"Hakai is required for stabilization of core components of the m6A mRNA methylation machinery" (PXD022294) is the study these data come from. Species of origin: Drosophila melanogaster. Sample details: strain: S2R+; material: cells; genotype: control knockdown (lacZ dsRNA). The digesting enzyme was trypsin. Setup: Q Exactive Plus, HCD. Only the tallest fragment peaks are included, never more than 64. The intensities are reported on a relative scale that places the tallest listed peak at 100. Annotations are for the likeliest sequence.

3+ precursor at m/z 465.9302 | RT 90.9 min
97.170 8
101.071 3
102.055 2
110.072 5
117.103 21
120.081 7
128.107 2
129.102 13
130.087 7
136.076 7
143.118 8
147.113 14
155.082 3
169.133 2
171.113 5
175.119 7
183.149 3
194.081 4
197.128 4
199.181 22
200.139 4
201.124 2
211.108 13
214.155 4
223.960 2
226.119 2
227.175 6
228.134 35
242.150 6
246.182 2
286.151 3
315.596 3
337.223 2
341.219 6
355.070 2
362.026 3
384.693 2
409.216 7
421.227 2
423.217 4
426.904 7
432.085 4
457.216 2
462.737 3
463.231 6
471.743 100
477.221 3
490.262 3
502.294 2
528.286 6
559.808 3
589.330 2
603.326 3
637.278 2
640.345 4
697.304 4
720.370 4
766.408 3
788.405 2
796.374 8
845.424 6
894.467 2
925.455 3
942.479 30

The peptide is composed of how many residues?
It has 13 residues.

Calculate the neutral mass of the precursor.
Taking the proton mass 1.00728 off the m/z and then multiplying by 3 gives 1394.769 Da.

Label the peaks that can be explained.
147.11 (y_1), 246.18 (y_2), 603.33 (y_5), 788.41 (y_7), 845.42 (y_8), 423.22 (y_8++), 942.48 (y_9), 471.74 (y_9++), 528.29 (y_10++), 228.13 (b_2), 341.22 (b_3), 129.10 (y_1-H2O), 130.09 (y_1-NH3), 925.46 (y_9-NH3), 463.23 (y_9-NH3++), 640.35 (y_12-NH3++), 211.11 (b_2-NH3), 200.14 (a_2), 155.08 (int. PG), 199.18 (int. II-CO), 214.16 (int. QI-CO), 226.12 (int. PGA), 227.18 (int. II), 242.15 (int. QI), 457.22 (int. HGYV), 477.22 (int. PGANH), 101.07 (immonium Q), 110.07 (immonium H), 136.08 (immonium Y)

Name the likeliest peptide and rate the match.
VQIIPGANHGYVK - firm, 99%

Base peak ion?
Peak at m/z 471.743, assigned y_9++: the last 9 residues (PGANHGYVK), charge 2+.

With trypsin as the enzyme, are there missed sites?
No.